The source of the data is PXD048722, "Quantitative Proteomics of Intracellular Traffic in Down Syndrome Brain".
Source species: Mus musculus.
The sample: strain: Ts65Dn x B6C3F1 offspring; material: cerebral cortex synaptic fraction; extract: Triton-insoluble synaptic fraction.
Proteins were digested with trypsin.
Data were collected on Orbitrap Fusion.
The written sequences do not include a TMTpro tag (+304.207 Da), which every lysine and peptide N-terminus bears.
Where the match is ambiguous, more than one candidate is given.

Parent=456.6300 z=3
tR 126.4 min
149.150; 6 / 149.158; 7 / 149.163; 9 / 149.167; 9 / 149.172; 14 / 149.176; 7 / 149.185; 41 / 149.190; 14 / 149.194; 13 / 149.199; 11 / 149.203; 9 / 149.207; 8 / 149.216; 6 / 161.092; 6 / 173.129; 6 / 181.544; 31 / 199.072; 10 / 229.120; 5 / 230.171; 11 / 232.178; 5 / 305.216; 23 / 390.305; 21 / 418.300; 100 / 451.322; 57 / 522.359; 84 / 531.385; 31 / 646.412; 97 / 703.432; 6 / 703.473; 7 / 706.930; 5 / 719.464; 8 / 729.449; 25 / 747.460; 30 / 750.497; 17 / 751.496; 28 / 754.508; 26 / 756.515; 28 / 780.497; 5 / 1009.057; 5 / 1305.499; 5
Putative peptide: LIDTVAK (almost certain)
Mods: only the fixed ones
Calculated mass: 1366.8681 Da
Protein: Exocyst complex component 6B (Exoc6b, A6H5Z3)
Position in protein: 793-799
Organism: Mus musculus
Order not fixed by the main ion series: none
Peak identities:
229.120: internal ID
305.216: whole tag
390.305: a1
418.300: b1
451.322: y1
522.359: y2
531.385: b2
646.412: b3
719.464: a4
729.449: b4-H2O
747.460: b4